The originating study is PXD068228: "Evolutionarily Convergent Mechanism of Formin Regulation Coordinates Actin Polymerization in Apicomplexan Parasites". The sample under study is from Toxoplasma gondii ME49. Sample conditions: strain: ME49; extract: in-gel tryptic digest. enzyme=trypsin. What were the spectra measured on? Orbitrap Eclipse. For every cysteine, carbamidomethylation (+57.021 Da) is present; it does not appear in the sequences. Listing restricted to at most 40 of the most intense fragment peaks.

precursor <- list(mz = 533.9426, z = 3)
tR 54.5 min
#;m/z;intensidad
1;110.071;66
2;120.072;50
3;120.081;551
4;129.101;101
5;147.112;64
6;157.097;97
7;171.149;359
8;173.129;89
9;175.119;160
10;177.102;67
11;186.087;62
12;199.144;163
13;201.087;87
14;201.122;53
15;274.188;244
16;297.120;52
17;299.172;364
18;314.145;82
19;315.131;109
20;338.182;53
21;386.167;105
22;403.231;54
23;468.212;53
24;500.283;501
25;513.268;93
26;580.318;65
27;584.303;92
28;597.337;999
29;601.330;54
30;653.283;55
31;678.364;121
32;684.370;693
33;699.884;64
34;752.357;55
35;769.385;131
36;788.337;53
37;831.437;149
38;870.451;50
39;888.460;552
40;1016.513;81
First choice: VVAENAQGFSPPEVR
Reliability: 0.99
Runners-up: nothing close
Elemental formula: C70H110N20O23
Intensity explained: 84%
Bond coverage: 11 of 14
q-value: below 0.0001
Protein: Rhoptry protein ROP7 (ROP7, A0A125YN32)
Residues: 441-455
Precursor neutral mass: 1598.806 Da
Residues the ladder does not order: A3-N5
What each peak is: 120.081 (imm(F)), 171.149 (a2+), 175.119 (y1+), 186.087 (int. NA), 199.144 (b2+), 201.087 (int. AE), 274.188 (y2+), 297.120 (int. AEN-H2O), 299.172 (y5++), 314.145 (int. NAQ), 315.131 (int. AEN), 386.167 (int. AENA), 403.231 (y3+), 500.283 (y4+), 513.268 (b5+), 584.303 (b6+), 597.337 (y5+), 684.370 (y6+), 752.357 (b8-NH3+), 769.385 (b8+), 831.437 (y7+), 870.451 (y8-H2O+), 888.460 (y8+), 1016.513 (y9+)